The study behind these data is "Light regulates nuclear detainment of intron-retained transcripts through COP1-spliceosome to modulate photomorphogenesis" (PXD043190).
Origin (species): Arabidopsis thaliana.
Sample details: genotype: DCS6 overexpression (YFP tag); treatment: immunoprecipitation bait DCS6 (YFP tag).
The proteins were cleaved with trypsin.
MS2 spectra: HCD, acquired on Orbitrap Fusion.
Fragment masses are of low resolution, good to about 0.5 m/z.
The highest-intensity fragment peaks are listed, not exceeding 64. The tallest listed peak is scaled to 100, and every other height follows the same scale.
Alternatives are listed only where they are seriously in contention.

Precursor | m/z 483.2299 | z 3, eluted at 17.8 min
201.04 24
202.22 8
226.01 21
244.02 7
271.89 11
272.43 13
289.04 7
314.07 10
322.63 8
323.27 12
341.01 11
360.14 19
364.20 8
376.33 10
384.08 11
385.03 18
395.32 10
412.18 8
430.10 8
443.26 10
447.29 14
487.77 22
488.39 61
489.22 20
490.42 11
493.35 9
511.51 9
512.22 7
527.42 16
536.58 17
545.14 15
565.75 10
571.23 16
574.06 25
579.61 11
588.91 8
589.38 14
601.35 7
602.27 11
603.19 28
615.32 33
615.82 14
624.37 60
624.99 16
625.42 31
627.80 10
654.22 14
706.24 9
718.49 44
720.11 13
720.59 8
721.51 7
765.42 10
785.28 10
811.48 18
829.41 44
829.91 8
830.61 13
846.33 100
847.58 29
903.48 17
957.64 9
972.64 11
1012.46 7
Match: SIASDKQDDQANR
Confidence: 99%
Alternatives: none close
Modifications: none
Molecular formula: C56H94N20O25
Theoretical neutral mass: 1446.6699 Da
Explained intensity: 32%
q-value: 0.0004
Neutral mass: 1446.668 Da
Specificity: one end was not made by the enzyme
Assigned peaks: y7 = 846.33; y11^2 = 624.37; y11-H2O^2 = 615.32; y5 = 603.19; b2 = 201.04; y8^2 = 487.77; y3 = 360.14; b11-H2O^2 = 571.23; y9^2 or b10^2 = 545.14; b6 = 602.27; y10^2 = 588.91; y2 = 289.04; a3 = 244.02